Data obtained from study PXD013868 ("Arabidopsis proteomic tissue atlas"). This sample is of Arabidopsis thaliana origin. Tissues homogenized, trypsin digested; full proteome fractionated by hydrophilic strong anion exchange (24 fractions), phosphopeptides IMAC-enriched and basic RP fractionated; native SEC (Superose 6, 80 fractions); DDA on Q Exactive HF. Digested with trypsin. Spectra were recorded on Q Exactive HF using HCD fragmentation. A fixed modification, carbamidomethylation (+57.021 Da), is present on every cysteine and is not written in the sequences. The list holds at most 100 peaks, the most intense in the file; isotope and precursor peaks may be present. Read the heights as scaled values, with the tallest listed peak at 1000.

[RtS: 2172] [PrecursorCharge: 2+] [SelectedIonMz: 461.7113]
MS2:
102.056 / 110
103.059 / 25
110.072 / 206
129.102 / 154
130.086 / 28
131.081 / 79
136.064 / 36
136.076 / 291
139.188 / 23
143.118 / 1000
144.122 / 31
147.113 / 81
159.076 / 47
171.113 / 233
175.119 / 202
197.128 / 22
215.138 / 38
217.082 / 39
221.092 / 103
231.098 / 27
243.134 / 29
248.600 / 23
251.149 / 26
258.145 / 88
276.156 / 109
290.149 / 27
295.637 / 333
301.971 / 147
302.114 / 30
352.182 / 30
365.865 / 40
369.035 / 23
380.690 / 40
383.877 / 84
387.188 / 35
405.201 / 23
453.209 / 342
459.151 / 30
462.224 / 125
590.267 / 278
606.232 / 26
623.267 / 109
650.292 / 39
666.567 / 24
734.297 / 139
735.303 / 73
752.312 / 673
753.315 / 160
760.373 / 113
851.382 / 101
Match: AVEW[Dioxidation]EEK
Conf.: highly likely
PTMs: dioxidation on W4; Formula: C40H59N9O16; Calculated mass: 921.4080 Da; Matched intensity: 52%; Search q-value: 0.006; Protein: Cytochrome c-1 (CYTC-1, O23138); Position in protein: 65-71; Protein's organism: Arabidopsis thaliana; Stretches of unproven order: none
What each peak is:
a2	143.12
y5	752.31
b2	171.11
y5 13C	753.32
y1-H2O	129.10
y5-H2O	734.30
E immonium	102.06
y2	276.16
y4	623.27
y6	851.38
y2-H2O	258.15
y1	147.11
y5-H2O 13C	735.30
y3-H2O	387.19
a2 13C	144.12
y1-NH3	130.09
E immonium 13C	103.06
y3	405.20